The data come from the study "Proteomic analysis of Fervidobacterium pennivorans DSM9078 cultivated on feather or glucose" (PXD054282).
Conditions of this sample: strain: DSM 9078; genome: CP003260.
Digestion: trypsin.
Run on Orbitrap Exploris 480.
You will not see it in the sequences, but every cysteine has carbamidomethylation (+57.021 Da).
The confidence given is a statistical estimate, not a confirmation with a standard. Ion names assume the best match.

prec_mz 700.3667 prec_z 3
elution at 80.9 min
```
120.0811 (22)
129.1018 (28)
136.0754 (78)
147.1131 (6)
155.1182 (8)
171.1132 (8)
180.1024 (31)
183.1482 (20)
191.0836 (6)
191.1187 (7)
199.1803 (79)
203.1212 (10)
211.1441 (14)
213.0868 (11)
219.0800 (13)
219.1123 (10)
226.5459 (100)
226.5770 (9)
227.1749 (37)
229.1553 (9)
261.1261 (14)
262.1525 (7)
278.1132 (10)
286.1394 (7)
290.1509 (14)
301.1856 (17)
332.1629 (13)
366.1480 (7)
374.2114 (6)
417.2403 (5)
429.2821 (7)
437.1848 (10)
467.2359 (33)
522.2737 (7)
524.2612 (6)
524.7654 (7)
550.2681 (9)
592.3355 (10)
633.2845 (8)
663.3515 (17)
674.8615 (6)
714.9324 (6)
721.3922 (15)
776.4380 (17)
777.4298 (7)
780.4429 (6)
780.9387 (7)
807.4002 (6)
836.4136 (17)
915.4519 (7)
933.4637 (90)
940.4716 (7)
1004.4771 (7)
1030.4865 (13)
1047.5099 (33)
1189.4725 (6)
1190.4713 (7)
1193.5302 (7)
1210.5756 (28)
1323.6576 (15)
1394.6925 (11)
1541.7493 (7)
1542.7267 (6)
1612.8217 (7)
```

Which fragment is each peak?
147.11 = y1 +K, 301.19 = y3 +GP, 429.28 = y4 +K, 592.34 = y5 +Y, 721.39 = y6 +E, 836.41 = y7 +D, 933.46 = y8 +P, 467.24 = y8²⁺, 1047.51 = y9 +N, 524.26 = y9²⁺, 1210.58 = y10 +Y, 1323.66 = y11 +L, 1394.69 = y12 +A, 1541.75 = y13 +F, 1612.82 = y14 +A, 227.17 = b2 +II, 776.44 = b7, 129.10 = y1-H2O, 915.45 = y8-H2O, 1030.49 = y9-NH3, 1193.53 = y10-NH3, 199.18 = a2, 191.08 = internal M[Oxidation]A-CO, 191.12 = internal AF-CO, 213.09 = internal PD, 219.08 = internal M[Oxidation]A, 219.11 = internal AF, 261.13 = internal IM[Oxidation], 278.11 = internal YN, 290.15 = internal AFA, 332.16 = internal IM[Oxidation]A, 366.15 = internal M[Oxidation]AF, 374.21 = internal IIM[Oxidation], 437.18 = internal M[Oxidation]AFA, 633.28 = internal PDEYK, 120.08 = immonium F, 136.08 = immonium Y, 524.77 = y9²⁺ 13C

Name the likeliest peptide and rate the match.
IIIM[Oxidation]AFALYNPDEYKGPK - 0.99

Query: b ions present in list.
b2 and b7.

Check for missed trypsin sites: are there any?
1, namely after K15.

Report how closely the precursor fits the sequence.
Using the theoretical m/z of 700.3676, one obtains an error of -1.3 ppm.